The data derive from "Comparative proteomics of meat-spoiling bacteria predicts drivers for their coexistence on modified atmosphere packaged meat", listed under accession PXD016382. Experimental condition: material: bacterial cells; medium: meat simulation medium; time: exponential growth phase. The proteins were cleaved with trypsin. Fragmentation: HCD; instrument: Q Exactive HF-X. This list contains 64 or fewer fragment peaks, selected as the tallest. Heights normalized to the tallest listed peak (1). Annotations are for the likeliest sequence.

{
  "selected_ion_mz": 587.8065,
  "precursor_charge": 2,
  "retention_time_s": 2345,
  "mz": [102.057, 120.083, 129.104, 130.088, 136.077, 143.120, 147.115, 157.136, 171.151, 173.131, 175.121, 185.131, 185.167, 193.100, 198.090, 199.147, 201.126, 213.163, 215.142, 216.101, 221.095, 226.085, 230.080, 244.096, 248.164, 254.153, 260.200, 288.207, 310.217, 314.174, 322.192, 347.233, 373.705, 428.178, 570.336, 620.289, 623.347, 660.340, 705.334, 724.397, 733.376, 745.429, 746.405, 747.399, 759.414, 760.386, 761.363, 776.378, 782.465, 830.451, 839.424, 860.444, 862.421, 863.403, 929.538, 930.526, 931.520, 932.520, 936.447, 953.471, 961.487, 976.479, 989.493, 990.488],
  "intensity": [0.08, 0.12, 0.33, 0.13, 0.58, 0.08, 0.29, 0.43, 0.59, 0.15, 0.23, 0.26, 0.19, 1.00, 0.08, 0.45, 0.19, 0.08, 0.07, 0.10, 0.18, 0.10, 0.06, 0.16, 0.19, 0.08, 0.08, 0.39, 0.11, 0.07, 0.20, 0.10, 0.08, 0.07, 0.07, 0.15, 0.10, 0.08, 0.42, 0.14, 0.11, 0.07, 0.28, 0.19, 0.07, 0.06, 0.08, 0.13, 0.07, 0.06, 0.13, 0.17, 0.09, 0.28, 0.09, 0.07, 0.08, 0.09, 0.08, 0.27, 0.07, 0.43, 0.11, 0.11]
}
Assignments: 171.151 is a2 | 199.147 is b2 | 288.207 is y2 | 175.121 is y1 | 620.289 is y5 | 733.376 is y6 | 862.421 is y7 | 102.057 is immonium E
Best match: VVNEIC[Carbamidomethyl]GDLR
Estimated confidence: 99%
PTMs: carbamidomethylation on C6
Chemical formula: C48H83N15O17S
Calculated mass: 1173.5812 Da
Precursor error: +14.7 ppm
Matched intensity: 18%
Backbone bonds with an ion: 6 of 9
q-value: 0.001
Precursor neutral mass: 1173.598 Da
Residues the ladder does not order: C6-D8
Likely also present: AIENPNVNFR, charge 2, m/z 587.31; its peaks: 185.131 is b2 | 314.174 is b3 | 322.192 is y2 | 746.405 is y6 | 860.444 is y7 | 989.493 is y8